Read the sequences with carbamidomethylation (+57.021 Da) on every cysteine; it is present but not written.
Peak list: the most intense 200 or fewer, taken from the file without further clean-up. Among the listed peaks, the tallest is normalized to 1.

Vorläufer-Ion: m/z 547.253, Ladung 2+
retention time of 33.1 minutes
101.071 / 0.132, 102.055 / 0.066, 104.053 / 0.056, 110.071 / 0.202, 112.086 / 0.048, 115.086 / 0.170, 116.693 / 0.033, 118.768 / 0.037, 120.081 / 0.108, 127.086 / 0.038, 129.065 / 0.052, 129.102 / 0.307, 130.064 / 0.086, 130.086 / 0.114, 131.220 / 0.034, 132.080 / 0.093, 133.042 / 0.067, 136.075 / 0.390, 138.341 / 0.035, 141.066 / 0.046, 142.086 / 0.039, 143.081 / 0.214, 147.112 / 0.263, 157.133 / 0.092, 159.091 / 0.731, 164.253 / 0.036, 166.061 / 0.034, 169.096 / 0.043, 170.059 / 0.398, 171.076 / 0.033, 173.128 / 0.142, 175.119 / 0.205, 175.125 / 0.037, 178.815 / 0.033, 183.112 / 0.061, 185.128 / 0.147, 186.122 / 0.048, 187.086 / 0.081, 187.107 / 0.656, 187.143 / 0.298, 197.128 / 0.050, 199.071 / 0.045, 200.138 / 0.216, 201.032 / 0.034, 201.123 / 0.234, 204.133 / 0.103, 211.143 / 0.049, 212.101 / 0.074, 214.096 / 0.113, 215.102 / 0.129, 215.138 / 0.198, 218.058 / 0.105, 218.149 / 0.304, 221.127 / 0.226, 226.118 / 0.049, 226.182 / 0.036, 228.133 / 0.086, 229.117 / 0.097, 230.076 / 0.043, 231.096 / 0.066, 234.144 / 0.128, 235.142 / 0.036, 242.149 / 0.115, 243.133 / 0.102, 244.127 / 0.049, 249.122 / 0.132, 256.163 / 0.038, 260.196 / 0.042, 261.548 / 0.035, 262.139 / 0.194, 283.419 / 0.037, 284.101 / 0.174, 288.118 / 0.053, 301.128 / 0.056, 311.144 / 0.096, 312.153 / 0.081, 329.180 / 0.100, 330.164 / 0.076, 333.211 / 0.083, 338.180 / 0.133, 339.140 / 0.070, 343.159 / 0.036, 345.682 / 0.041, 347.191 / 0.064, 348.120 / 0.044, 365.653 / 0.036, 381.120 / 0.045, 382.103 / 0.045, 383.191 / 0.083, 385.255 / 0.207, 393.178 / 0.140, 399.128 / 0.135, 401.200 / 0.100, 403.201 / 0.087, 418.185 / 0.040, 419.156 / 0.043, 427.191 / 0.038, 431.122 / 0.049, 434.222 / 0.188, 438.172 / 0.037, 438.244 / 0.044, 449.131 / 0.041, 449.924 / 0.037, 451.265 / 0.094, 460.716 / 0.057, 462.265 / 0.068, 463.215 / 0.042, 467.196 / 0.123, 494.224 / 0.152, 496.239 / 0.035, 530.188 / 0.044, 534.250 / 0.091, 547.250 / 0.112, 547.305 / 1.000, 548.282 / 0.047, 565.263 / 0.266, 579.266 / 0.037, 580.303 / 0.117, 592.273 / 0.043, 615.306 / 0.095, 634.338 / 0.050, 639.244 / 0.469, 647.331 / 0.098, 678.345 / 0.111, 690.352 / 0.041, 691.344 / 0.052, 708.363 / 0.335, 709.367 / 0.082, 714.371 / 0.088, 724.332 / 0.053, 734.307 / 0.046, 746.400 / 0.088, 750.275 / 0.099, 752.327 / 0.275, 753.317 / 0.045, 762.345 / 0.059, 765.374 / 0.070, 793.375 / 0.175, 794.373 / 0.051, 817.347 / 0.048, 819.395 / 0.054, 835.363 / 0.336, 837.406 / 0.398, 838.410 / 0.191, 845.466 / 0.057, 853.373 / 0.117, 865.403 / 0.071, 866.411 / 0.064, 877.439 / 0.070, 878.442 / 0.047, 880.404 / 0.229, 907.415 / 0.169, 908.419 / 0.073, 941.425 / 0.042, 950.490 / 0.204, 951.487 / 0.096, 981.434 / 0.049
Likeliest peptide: WNDIATMDK
Certainty: 0.99
Close rivals: -
Monoisotopic mass: 1092.4910 Da
Intensity explained: 18%
Protein: monoamine oxidase (LOC116294613, A0A6P8HP11)
Residues: 377-385
Peak annotations: y1 147.112 | y2 262.139 | y3 393.178 | y4 494.224 | y5 565.263 | y6 678.345 | y7 793.375 | y8 907.415 | b2 301.128 | y1-H2O 129.102 | y1-NH3 130.086 | y2-H2O 244.127 | b2-NH3 284.101 | b3-NH3 399.128 | parent++ 547.250 | imm(M) 104.053 | imm(W) 159.091 | y7 M+1 794.373 | y8 M+1 908.419

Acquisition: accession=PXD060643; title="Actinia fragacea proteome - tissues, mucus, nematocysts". Sampled organism(s): Actinia fragacea. For digestion, trypsin was used. For these measurements the instrument was Q Exactive HF.